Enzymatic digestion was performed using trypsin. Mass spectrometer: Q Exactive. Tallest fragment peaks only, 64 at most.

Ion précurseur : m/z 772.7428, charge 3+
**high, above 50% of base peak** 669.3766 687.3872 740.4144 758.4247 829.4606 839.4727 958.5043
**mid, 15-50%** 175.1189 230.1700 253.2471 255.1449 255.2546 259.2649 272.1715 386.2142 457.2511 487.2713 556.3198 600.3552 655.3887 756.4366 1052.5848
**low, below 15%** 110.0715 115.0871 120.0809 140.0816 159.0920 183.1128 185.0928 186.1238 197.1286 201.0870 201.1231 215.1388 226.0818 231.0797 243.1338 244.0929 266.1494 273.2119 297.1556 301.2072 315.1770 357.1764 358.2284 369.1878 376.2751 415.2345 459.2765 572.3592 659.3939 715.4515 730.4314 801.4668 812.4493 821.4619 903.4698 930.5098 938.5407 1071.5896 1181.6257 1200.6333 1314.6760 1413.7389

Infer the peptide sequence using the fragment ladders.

At charge 3+, a precursor m/z of 772.7428 gives a neutral mass of 2315.207 Da.

y ladder, read from the C-terminal end, beginning with water plus a proton (19.018):
y1 175.1189: +156.1011 = R
y2 272.1715: +97.0526 = P
y3 386.2142: +114.0427 = N
y4 457.2511: +71.0369 = A
y5 556.3198: +99.0687 = V
y6 655.3887: +99.0689 = V
y7 756.4366: +101.0479 = T
y8 903.4698: +147.0332 = M(+15.99)
MH+ - last y ion: 1412.74 = a gap, left open

b fragments, read from the N-terminus, starting with one proton (1.007):
b1 301.2072: +300.1999 = A with the terminal +229.16
b2 358.2284: +57.0212 = G
b3 487.2713: +129.0429 = E
b4 600.3552: +113.0839 = L/I
b5 687.3872: +87.0320 = S
b6 758.4247: +71.0375 = A
b7 829.4606: +71.0359 = A
b8 958.5043: +129.0437 = E
b9 1071.5896: +113.0853 = L/I
b10 1200.6333: +129.0437 = E
b11 1314.6760: +114.0427 = N
b12 1413.7389: +99.0629 = V

So the match is (tmt)-AGELSAAELENVM(ox)TVVANPR, and its mass works out to 2315.199 Da. The mass differences alone cannot distinguish L from I.

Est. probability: 95%
Alternative assignments: (tmt)-AGELSAAELDNLM(ox)TVVANPR, probability 5%
Peak labels, assuming the first:
m/z 175.1189: y1
m/z 183.1128: int. LS-H2O
m/z 201.0870: int. AE
m/z 201.1231: int. LS
m/z 215.1388: int. EL-CO
m/z 226.0818: int. EN-H2O
m/z 230.1700: cleaved tag
m/z 243.1338: int. EL
m/z 244.0929: int. EN
m/z 255.1449: y2-NH3
m/z 272.1715: y2
m/z 273.2119: a1
m/z 301.2072: b1
m/z 357.1764: int. LEN
m/z 358.2284: b2
m/z 369.1878: y3-NH3
m/z 386.2142: y3
m/z 457.2511: y4
m/z 459.2765: a3
m/z 487.2713: b3
m/z 556.3198: y5
m/z 572.3592: a4
m/z 600.3552: b4
m/z 655.3887: y6
m/z 659.3939: a5
m/z 669.3766: b5-H2O
m/z 687.3872: b5
m/z 730.4314: a6
m/z 740.4144: b6-H2O
m/z 756.4366: y7
m/z 758.4247: b6
m/z 801.4668: a7
m/z 829.4606: b7
m/z 839.4727: y8-CH4SO
m/z 903.4698: y8
m/z 930.5098: a8
m/z 938.5407: y9-CH4SO
m/z 958.5043: b8
m/z 1052.5848: y10-CH4SO
m/z 1071.5896: b9
m/z 1181.6257: y11-CH4SO
m/z 1200.6333: b10
m/z 1314.6760: b11
m/z 1413.7389: b12